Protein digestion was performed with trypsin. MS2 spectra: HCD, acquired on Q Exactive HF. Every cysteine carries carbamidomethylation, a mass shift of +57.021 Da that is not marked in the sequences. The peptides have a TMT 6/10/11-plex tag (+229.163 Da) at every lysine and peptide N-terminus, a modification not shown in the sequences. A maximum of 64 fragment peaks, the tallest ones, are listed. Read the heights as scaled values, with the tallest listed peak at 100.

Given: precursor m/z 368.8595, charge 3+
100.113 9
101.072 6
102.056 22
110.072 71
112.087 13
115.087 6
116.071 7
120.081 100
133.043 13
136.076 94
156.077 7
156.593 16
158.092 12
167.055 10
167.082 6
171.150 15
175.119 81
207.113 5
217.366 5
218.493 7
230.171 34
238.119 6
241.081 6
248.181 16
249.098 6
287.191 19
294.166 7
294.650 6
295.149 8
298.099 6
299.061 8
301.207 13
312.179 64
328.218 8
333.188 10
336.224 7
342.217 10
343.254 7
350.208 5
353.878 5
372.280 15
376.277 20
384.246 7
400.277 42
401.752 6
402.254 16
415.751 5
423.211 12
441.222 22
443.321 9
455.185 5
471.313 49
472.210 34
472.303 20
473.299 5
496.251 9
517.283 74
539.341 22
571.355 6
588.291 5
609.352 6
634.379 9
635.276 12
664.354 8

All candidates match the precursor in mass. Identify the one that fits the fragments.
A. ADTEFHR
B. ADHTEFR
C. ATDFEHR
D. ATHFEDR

C, namely ATDFEHR. Matches among the b and y ions: 7 for A, 2 for B, 10 for C and 3 for D.

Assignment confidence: high, 99%
Ion assignments:
102.06  imm(E)
110.07  imm(H)
112.09  imm(R-NH3)
120.08  imm(F)
156.59  y2++
158.09  y1-NH3
175.12  y1
230.17  whole tag
294.17  y2-H2O
294.65  y4++
295.15  y2-NH3
301.21  b1
312.18  y2
384.25  b2-H2O
402.25  b2
423.21  y3-H2O
441.22  y3
517.28  b3
588.29  y4
664.35  b4